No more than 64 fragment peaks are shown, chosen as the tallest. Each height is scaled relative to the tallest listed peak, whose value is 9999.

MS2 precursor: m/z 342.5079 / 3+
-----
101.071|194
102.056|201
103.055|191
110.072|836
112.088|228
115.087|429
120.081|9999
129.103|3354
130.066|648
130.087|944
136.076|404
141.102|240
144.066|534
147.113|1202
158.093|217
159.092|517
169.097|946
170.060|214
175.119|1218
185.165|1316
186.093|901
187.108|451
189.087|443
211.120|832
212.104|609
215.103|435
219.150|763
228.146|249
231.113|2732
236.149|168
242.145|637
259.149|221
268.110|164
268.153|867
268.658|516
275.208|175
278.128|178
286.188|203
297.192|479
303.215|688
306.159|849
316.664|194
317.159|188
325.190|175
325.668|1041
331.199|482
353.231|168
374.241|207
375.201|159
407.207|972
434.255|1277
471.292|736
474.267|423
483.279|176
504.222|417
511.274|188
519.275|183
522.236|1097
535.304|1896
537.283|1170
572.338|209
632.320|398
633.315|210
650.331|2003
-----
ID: EFVDTMRK (confident)
Chemical formula: C44H72N12O14S
Monoisotopic mass: 1024.5012 Da
Error: +0.7 ppm
Cleavages seen: 6 of 7
Species: Neurospora crassa
Measured neutral mass: 1024.502 Da
Stretches of unproven order: E1-F2
Marked peaks:
120.081 → immonium F
129.103 → y1-H2O
650.331 → y5
535.304 → y4
434.255 → y3
147.113 → y1
325.668 → y5²⁺
130.087 → y1-NH3
268.153 → y4²⁺
303.215 → y2
187.108 → int. VD-CO
215.103 → int. VD
504.222 → int. DTMR
632.320 → y5-H2O
112.088 → immonium R-NH3
259.149 → y4-H2O²⁺
286.188 → y2-NH3
102.056 → a1
316.664 → y5-H2O²⁺
317.159 → y5-NH3²⁺
375.201 → y6²⁺

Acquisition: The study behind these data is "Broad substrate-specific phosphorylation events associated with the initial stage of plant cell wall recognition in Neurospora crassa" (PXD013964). Species of origin: Neurospora crassa. Experimental condition: strain: FGSC 2489; genotype: wild type; medium: Vogel's salts, pre-grown on 2% sucrose; treatment: D-xylose; dose: 2 mM; time: 2 minute. Cleaved with trypsin. Which instrument? Q Exactive.